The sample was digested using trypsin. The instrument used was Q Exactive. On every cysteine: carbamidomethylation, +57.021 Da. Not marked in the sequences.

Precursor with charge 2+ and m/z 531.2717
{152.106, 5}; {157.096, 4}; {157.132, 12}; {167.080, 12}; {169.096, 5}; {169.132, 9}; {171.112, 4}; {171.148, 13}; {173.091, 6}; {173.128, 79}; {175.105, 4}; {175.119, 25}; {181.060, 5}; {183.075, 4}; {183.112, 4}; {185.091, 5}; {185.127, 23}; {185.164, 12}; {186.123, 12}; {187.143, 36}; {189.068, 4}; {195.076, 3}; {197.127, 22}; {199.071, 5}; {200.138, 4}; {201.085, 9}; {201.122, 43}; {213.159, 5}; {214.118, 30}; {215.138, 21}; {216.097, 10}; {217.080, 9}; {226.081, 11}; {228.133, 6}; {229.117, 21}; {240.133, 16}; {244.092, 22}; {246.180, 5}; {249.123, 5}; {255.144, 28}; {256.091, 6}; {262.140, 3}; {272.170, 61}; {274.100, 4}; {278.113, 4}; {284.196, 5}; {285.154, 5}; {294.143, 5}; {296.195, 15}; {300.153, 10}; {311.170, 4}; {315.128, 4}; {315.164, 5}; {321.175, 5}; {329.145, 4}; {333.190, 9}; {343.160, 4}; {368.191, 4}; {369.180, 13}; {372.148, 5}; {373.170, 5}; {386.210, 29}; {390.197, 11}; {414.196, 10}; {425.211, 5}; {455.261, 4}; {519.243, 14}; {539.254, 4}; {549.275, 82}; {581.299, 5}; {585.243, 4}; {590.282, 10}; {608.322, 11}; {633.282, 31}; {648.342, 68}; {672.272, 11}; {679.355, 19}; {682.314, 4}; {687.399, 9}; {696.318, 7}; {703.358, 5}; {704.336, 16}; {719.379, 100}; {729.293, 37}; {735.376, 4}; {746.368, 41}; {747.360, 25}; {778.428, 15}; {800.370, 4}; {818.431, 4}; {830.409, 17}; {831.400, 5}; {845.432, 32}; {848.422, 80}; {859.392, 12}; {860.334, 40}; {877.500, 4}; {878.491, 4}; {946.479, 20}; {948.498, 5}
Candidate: GGVEAVYNPR
How sure: high
Competing matches: n/a
Mods: none
Elemental formula: C46H72N14O15
Calculated monoisotopic mass: 1060.5302 Da
Error: -1.2 ppm
Matched intensity: 37%
Backbone bonds with an ion: 7 of 9
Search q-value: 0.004
Order not fixed by the main ion series: G1-V3
Fragment ions:
* 175.119 = y1+
* 186.123 = a3+
* 214.118 = b3+
* 255.144 = y2-NH3+
* 272.170 = y2+
* 300.153 = int(VEA)
* 315.164 = a4+
* 343.160 = b4+
* 386.210 = y3+
* 414.196 = b5+
* 549.275 = y4+
* 648.342 = y5+
* 719.379 = y6+
* 830.409 = y7-H2O+
* 831.400 = y7-NH3+
* 848.422 = y7+